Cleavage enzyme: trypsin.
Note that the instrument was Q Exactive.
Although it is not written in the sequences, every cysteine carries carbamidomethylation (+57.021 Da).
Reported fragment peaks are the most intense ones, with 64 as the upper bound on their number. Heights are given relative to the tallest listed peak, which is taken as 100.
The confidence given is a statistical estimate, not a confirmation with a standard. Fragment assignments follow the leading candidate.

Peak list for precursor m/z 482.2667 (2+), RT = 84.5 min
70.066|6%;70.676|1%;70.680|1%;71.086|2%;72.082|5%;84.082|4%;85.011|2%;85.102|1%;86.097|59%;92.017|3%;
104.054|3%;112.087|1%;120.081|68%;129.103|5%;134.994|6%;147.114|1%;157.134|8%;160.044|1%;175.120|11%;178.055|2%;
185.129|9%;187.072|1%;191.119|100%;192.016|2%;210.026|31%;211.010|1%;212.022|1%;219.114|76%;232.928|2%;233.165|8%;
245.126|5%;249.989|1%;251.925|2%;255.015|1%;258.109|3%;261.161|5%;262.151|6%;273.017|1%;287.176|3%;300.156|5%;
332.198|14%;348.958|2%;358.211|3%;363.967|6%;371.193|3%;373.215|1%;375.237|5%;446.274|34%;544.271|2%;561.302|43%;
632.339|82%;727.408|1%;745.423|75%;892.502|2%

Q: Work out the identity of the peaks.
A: [(175.120, "y1"), (262.151, "y2"), (375.237, "y3"), (446.274, "y4"), (561.302, "y5"), (632.339, "y6"), (745.423, "y7"), (373.215, "y7++"), (219.114, "b2"), (332.198, "b3"), (245.126, "y2-NH3"), (358.211, "y3-NH3"), (544.271, "y5-NH3"), (727.408, "y7-H2O"), (191.119, "a2"), (157.134, "int. LA-CO"), (185.129, "int. LA"), (187.072, "int. AD"), (233.165, "int. FL-CO"), (258.109, "int. ADA"), (261.161, "int. FL"), (300.156, "int. LAD"), (371.193, "int. LADA"), (86.097, "imm. L/I"), (112.087, "imm. R-NH3"), (120.081, "imm. F")]

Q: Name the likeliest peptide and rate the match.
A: {"AFLADALSR": "99%"}